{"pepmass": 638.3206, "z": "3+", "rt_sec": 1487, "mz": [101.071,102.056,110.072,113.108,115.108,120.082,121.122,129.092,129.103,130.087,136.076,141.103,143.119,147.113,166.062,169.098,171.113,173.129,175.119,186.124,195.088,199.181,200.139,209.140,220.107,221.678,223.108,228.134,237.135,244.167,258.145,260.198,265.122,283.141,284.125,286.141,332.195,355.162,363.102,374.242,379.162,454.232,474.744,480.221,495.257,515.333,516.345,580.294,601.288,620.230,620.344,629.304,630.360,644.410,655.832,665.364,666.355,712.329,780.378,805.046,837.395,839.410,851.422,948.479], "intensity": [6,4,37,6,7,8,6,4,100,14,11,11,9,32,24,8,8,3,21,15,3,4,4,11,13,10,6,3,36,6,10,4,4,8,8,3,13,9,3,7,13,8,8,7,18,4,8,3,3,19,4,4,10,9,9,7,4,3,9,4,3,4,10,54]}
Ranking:
1) VHGGLDSNGKPADAVYGQK: 0.99
Modified residues: none
Calculated mass: 1911.9439 Da
Explained intensity: 56%
Organism: Homo sapiens
Precursor neutral mass: 1911.940 Da
Residues the ladder does not order: V1-H2, G3-G9, A12-D13, A14-V15, G17-Q18
Marked peaks: 129.10: y1-H2O, 948.48: y9, 110.07: imm. H, 237.14: b2, 147.11: y1, 495.26: y4, 130.09: y1-NH3, 332.20: y3, 136.08: imm. Y, 209.14: a2, 851.42: y8, 258.15: y2-NH3, 355.16: int PADA, 284.13: int PAD, 474.74: y9++, 454.23: int PADAV, 665.36: y6, 101.07: imm. Q, 286.14: int GLD, 228.13: int GGL, 837.40: b9

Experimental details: The biological source of the sample is Homo sapiens. Recorded for this sample: material: liver tissue; method: LC-MS/MS, Q Exactive HF. Spectra were acquired by HCD fragmentation.